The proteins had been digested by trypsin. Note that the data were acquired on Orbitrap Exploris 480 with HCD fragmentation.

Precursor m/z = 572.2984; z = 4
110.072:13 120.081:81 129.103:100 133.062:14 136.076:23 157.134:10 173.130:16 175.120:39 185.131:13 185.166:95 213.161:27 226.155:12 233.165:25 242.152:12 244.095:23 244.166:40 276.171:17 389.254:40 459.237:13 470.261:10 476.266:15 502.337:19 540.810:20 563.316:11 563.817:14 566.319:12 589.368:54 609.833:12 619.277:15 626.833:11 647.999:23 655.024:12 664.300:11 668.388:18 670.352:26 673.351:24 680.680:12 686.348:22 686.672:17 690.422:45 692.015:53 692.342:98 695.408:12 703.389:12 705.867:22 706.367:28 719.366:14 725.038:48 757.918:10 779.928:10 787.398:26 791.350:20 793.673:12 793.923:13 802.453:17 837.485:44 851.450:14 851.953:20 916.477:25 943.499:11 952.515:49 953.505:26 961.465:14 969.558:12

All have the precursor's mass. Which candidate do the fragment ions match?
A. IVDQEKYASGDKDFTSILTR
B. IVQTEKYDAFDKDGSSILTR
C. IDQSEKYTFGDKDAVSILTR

The answer is A. Ion matches (b and y): 17 for A, 8 for B and 6 for C.

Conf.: high, 99%
Annotated peaks: immonium F 120.081, immonium Y 136.076, y1 175.120, a2 185.166, b2 213.161, internal-DQ 244.095, y2 276.171, y3 389.254, y4 502.337, y9^2+ 540.810, y5 589.368, y11^2+ 626.833, y12^2+ 670.352, y6 690.422, y18^3+ 692.015, y13^2+ 705.867, y13^2+ isotope 706.367, y19^3+ 725.038, y14^2+ 787.398, y7 837.485, y15^2+ 851.450, y15^2+ isotope 851.953, y8 952.515